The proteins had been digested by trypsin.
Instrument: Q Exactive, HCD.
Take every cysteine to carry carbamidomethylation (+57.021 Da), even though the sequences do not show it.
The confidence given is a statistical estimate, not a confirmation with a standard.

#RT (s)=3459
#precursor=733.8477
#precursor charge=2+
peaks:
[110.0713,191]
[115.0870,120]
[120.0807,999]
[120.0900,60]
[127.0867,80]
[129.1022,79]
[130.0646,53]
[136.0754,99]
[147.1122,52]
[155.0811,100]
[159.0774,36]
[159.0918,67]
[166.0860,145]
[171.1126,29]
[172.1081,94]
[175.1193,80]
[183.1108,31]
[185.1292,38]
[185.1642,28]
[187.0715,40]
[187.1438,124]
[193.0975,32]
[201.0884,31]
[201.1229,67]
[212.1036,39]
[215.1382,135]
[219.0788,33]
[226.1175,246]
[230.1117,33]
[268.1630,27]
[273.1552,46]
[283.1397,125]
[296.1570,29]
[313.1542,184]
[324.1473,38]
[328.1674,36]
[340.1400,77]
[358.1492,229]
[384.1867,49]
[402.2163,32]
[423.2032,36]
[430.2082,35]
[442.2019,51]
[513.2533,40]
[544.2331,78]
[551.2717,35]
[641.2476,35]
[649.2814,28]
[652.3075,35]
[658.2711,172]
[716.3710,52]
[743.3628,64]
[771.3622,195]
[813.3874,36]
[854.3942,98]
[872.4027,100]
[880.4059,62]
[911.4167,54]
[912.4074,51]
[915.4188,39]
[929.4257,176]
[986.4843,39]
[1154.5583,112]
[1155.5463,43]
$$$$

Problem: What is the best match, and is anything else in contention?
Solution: GYHWNITGPQFF [near certain, 99%]

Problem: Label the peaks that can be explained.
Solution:
- H immonium, 110.0713
- F immonium, 120.0807
- internal GP-CO, 127.0867
- Y immonium, 136.0754
- internal GP, 155.0811
- internal TG, 159.0774
- W immonium, 159.0918
- y1, 166.0860
- internal IT-CO, 187.1438
- a2, 193.0975
- internal IT, 215.1382
- internal PQ, 226.1175
- internal GPQ, 283.1397
- y2, 313.1542
- internal HW, 324.1473
- b3-H2O, 340.1400
- b3, 358.1492
- internal TGPQ, 384.1867
- y3-H2O, 423.2032
- internal GPQF, 430.2082
- b4, 544.2331
- internal HWNI, 551.2717
- b5-NH3, 641.2476
- b5, 658.2711
- a6, 743.3628
- b6, 771.3622
- b7-H2O, 854.3942
- b7, 872.4027
- b8-H2O, 911.4167
- b8-NH3, 912.4074
- b8, 929.4257

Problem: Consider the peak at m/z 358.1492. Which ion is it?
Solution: Assignment for m/z 358.1492: b3, i.e. the first 3 residues (GYH), charge 1+.

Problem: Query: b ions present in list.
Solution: b3, b4, b5, b6, b7 and b8.